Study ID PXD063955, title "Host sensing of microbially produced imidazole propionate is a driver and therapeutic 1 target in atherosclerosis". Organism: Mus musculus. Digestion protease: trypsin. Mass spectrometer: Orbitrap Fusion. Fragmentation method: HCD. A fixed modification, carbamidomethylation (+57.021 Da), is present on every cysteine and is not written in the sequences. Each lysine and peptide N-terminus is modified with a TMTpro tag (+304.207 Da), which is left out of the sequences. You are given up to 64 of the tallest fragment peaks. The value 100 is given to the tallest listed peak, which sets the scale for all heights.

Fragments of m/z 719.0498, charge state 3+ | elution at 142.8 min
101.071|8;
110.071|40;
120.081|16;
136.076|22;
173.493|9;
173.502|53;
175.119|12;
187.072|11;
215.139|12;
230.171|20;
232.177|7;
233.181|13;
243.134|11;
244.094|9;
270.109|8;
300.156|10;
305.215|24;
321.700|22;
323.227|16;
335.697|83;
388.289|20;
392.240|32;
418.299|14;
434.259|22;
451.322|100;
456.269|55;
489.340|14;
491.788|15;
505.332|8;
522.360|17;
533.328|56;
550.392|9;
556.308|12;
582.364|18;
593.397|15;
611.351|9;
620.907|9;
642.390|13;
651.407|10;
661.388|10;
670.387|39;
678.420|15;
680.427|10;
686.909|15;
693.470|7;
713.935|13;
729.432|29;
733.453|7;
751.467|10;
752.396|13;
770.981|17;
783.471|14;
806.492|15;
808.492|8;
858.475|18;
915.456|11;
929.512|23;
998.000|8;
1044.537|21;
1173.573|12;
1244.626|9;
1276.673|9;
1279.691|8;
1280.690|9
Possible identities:
* EVHIQAEN[Deamidated]AEFMK, probability 99%
Modifications: deamidation on N8; Elemental formula: C83[13C]14H153N19[15N]4O29S; Calculated monoisotopic mass: 2154.1276 Da; Mass error: -0.0 ppm; Source protein: Heme oxygenase 1 (Hmox1, P14901); Species: Mus musculus; Stretches of unproven order: none
Fragment ions: [(101.071, "Q immonium"), (110.071, "H immonium"), (120.081, "F immonium"), (187.072, "internal N[Deamidated]A"), (305.215, "tag ion"), (335.697, "b3^2"), (392.240, "b4^2"), (434.259, "b1"), (451.322, "y1"), (456.269, "b5^2"), (491.788, "b6^2"), (505.332, "a2"), (533.328, "b2"), (556.308, "b7^2"), (582.364, "y2"), (642.390, "a3"), (670.387, "b3"), (729.432, "y3"), (783.471, "b4"), (858.475, "y4"), (929.512, "y5"), (1044.537, "y6"), (1173.573, "y7"), (1244.626, "y8")]